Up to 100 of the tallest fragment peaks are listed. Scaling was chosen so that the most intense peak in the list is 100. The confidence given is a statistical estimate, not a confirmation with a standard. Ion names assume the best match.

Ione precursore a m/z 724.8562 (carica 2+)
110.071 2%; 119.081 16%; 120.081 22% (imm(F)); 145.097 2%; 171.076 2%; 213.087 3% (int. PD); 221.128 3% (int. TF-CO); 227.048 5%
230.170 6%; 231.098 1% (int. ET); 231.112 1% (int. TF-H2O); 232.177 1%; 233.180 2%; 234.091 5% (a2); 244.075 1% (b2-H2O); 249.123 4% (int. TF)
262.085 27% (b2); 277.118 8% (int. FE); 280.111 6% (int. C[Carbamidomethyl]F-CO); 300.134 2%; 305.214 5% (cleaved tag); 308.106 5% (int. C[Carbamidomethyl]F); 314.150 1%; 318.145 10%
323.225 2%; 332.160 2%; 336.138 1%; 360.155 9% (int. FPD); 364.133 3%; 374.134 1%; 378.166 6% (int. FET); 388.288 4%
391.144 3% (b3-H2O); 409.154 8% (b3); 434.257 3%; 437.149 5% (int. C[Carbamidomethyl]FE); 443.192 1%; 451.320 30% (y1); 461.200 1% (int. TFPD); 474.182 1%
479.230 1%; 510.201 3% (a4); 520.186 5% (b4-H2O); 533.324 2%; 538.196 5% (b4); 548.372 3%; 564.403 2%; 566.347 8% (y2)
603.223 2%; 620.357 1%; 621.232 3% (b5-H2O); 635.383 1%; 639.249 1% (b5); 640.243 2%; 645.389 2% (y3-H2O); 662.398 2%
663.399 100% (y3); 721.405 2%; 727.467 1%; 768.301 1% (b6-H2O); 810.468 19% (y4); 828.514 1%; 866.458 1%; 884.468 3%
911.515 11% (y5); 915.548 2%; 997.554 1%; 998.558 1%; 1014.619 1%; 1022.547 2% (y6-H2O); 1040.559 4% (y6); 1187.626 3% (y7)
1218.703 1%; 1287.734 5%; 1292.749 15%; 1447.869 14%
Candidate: TC[Carbamidomethyl]FETFPDK[TMTpro]
Conf.: confident
Precursor error: +0.0 ppm
Backbone bonds with an ion: 7 of 8
Taxon: Rattus norvegicus
Measured neutral mass: 1447.698 Da
Order taken from the database: T1-C2

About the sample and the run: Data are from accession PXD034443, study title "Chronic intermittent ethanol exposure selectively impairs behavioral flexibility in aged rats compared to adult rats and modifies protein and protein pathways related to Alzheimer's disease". Sample species: Rattus norvegicus. Sample conditions: material: hippocampus; time: young adult (8 weeks old at start); tmt mix: ethanol gavage and water gavage rats; fraction: 15. Digestion: trypsin. Spectra were acquired on Q Exactive HF.